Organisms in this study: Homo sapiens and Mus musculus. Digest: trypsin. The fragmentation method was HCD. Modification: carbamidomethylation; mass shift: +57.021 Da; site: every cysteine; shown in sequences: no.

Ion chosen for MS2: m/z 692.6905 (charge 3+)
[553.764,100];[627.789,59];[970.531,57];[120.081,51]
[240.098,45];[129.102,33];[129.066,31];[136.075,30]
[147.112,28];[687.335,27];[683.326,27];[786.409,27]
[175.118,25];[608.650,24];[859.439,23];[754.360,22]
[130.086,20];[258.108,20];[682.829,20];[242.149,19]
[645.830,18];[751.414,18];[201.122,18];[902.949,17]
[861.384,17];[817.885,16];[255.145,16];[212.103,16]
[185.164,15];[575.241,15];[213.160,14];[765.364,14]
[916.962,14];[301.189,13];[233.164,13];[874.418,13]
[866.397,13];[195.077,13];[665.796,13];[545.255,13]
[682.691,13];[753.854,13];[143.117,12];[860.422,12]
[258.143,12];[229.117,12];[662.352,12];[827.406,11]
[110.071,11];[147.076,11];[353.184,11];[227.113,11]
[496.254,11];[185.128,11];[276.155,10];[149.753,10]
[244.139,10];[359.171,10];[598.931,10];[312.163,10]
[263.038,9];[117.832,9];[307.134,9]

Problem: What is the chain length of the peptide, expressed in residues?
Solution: It contains 18 residues.

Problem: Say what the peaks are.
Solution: 553.764 (b9 2+) | 970.531 (y9) | 120.081 (Imm-F) | 240.098 (internal EQ-H2O) | 786.409 (y7) | 175.118 (y1) | 859.439 (y15 2+) | 754.360 (b13 2+ isotope) | 258.108 (internal EQ) | 242.149 (internal QL) | 645.830 (b11 2+) | 751.414 (y13 2+) | 201.122 (internal LS) | 902.949 (b16 2+) | 861.384 (b7-NH3) | 817.885 (b14 2+) | 255.145 (y2-NH3) | 575.241 (b5) | 916.962 (y16 2+) | 874.418 (b15 2+) | 545.255 (b9-NH3 2+) | 753.854 (b13 2+) | 229.117 (internal LD) | 227.113 (b2-NH3) | 496.254 (b8 2+) | 185.128 (internal AL) | 244.139 (b2) | 359.171 (b3) | 312.163 (y3-NH3)

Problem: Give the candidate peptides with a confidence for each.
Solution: SRDTDRFLDALSEQLGPR
ID confidence: probable

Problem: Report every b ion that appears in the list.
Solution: b2, b3, b5, b8, b9, b11, b13, b14, b15 and b16.

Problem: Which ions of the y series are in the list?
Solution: y1, y7, y9, y13, y15 and y16.

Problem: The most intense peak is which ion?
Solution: m/z 553.764 represents b9 2+, namely the first 9 residues (SRDTDRFLD), charge 2+.